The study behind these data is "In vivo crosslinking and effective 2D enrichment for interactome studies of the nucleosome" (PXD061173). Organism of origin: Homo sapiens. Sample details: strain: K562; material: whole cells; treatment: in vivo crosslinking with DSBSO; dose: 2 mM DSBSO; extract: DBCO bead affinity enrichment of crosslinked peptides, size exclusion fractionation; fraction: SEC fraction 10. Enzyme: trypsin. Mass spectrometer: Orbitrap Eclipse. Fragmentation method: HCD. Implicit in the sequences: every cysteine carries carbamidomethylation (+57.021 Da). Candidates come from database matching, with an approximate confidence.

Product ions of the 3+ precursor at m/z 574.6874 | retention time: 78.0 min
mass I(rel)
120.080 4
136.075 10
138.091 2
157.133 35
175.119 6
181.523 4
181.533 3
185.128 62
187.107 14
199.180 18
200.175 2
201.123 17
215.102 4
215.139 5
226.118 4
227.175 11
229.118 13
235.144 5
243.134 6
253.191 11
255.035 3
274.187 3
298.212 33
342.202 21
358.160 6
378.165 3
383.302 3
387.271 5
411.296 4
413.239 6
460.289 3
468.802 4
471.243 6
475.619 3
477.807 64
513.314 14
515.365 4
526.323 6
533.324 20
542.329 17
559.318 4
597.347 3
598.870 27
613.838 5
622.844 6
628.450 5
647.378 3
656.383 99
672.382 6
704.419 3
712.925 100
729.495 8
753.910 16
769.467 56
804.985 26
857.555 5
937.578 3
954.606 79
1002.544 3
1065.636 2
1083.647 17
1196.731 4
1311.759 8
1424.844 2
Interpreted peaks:
712.925 → y12^2
656.383 → y11^2
954.606 → y8
477.807 → y8^2
185.128 → b2
769.467 → y13^2
157.133 → a2
298.212 → b3
598.870 → y10^2
804.985 → y14^2
342.202 → internal-ILD
533.324 → y9-H2O^2
199.180 → internal-IL-CO
201.123 → internal-LD-CO
542.329 → y9^2
1083.647 → y9
513.314 → y13^3
229.118 → internal-LD
227.175 → internal-IL
729.495 → y6
1311.759 → y11
471.243 → internal-LDIE
358.160 → internal-DIE
526.323 → b5
243.134 → internal-IE
175.119 → y1
413.239 → internal-AILD
387.271 → y3
215.139 → internal-TL
628.450 → y5
857.555 → y7
1196.731 → y10
226.118 → internal-PQ
515.365 → y4
411.296 → b4
468.802 → y8-H2O^2
383.302 → a4
704.419 → y12-NH3^2
647.378 → y11-H2O^2
274.187 → y2
475.619 → y12^3
937.578 → y8-NH3
1065.636 → y9-H2O
1424.844 → y12
Assignment: IAILDIEPQTLKIVR
How sure: secure, 99%
PTMs: none | Monoisotopic mass: 1721.0451 Da | Share of listed intensity explained: 88% | Bond coverage: 14 of 14 | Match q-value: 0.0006 | From protein: 55 kDa erythrocyte membrane protein (MPP1, Q00013) | Residues: 375-389 | Species: Homo sapiens | Order not fixed by the main ion series: none